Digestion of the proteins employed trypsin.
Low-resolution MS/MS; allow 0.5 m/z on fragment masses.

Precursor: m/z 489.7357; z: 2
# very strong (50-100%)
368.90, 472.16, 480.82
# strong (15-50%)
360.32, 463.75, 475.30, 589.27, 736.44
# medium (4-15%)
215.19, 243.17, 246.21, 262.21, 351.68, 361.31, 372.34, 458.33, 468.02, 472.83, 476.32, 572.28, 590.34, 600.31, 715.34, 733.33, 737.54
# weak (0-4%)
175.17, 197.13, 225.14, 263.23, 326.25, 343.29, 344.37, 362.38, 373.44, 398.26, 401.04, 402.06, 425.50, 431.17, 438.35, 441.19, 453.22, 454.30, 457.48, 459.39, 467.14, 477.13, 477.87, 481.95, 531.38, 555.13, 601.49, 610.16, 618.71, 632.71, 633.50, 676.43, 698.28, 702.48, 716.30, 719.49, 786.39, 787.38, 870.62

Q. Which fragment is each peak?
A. 175.17 y1 +R, 246.21 y2 +A, 475.30 y4 +ND, 589.27 y5 +N, 736.44 y6 +F, 368.90 y6++, 243.17 b2 +EI, 733.33 b6, 458.33 y4-NH3, 572.28 y5-NH3, 225.14 b2-H2O, 372.34 b3-H2O, 600.31 b5-H2O, 715.34 b6-H2O, 786.39 b7-H2O, 215.19 a2, 480.82 parent-H2O++, 373.44 b3-H2O isotope, 601.49 b5-H2O isotope, 737.54 y6 isotope

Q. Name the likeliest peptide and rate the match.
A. EIFNNDAR
Probability correct: 0.99